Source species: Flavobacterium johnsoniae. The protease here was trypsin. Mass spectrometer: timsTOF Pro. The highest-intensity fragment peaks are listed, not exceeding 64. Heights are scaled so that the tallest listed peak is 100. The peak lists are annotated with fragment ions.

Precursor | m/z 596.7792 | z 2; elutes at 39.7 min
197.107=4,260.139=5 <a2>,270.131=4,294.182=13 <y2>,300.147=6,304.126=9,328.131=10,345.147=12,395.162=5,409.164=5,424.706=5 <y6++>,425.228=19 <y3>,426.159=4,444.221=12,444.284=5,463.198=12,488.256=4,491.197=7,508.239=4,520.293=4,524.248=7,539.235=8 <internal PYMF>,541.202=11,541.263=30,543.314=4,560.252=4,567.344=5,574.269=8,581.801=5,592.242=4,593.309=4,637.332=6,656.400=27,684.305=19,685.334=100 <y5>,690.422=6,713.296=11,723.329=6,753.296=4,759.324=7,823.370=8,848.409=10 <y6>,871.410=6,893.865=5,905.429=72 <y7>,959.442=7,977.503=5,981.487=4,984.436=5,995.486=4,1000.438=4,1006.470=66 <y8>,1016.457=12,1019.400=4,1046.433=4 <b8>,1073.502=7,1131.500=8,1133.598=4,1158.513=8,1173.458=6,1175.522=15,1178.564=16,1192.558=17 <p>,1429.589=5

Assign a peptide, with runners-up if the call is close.
WTGYPYMFK
ID confidence: almost certain

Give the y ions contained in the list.
y2, y3, y5, y6, y7 and y8.

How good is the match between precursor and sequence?
Using the theoretical m/z of 596.7784, one obtains an error of +1.3 ppm.

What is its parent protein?
Penicillin-binding protein 1A (mrcA, Q8KRN9), residues 650 to 658 (shared; other genes: 1).

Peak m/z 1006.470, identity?
The peak at m/z 1006.470 belongs to y8, i.e. the last 8 residues (TGYPYMFK), charge 1+.